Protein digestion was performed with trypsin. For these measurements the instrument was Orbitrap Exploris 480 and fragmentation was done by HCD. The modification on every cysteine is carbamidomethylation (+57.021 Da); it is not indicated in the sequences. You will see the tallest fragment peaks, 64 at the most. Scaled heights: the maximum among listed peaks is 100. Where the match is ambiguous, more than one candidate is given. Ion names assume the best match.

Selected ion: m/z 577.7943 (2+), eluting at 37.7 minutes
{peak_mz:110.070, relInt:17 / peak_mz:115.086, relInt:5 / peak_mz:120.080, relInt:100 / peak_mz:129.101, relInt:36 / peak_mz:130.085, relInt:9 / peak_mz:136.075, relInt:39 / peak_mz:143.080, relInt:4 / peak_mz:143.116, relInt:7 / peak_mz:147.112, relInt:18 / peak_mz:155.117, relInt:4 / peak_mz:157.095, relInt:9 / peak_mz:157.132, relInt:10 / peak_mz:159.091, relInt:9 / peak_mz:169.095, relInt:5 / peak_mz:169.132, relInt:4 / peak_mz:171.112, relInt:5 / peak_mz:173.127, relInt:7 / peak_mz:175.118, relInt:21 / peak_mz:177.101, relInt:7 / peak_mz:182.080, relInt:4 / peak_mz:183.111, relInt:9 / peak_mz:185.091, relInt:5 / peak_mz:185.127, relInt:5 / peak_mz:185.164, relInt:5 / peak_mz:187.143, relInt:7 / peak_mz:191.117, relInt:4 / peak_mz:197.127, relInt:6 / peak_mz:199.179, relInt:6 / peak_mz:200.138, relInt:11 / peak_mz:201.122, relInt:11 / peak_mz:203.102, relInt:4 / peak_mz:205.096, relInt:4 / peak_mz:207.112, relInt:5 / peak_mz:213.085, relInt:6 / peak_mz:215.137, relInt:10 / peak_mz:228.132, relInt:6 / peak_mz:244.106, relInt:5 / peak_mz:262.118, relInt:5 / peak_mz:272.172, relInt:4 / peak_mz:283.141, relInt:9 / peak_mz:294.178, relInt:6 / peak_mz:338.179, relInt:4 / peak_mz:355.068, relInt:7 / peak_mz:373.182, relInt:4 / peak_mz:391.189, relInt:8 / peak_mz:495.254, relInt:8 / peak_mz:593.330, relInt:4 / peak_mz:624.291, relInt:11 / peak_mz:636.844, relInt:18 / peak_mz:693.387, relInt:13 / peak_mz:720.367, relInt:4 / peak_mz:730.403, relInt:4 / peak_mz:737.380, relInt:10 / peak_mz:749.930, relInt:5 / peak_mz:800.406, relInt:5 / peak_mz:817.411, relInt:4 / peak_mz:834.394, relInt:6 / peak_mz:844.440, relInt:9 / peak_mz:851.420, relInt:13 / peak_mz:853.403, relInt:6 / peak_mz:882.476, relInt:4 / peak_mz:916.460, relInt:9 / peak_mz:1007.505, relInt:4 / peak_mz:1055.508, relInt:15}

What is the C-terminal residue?
Lysine (K).

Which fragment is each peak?
* 120.080 = imm F
* 129.101 = a2+
* 130.085 = y1-NH3+
* 147.112 = y1+
* 157.095 = b2+
* 294.178 = y2+
* 495.254 = y4+
* 624.291 = y5+
* 737.380 = y6+
* 834.394 = y7-NH3+
* 851.420 = y7+
* 1055.508 = y9+

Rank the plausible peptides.
- VGFNLENSFK (confidence 99%)

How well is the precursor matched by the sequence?
Calculated m/z 577.7957 implies an error of -2.4 ppm.

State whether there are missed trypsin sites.
No site was missed.

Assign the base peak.
That's imm F at m/z 120.080, in other words the immonium ion of phenylalanine.